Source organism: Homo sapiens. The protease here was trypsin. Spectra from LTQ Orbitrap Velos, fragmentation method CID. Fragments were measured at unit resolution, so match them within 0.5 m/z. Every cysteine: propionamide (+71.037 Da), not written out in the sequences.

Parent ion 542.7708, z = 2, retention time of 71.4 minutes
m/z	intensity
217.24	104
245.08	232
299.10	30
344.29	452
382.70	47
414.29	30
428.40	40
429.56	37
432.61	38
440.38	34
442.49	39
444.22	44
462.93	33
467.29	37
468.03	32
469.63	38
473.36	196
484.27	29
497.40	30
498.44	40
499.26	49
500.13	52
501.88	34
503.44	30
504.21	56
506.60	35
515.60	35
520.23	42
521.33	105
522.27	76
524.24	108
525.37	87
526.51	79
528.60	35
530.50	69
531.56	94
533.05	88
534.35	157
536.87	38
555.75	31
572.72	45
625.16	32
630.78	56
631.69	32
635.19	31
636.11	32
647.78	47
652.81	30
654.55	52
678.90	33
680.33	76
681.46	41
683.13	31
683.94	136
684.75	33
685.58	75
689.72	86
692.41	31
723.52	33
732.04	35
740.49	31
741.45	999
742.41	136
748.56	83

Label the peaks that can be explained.
a2 (217.24), b2 (245.08), y3 or b3 (344.29), b5 (498.44), y8 (741.45), y8 iso1 (742.41)

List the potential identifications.
MLVPGGEGPEV
Certainty: 95%

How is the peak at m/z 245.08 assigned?
m/z 245.08: b2, the first 2 residues (ML), charge 1+.

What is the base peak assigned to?
The signal at m/z 741.45 corresponds to y8, namely the last 8 residues (PGGEGPEV), charge 1+.

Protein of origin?
U6 snRNA-associated Sm-like protein LSm5 (LSM5, Q9Y4Y9), residues 81 to 91.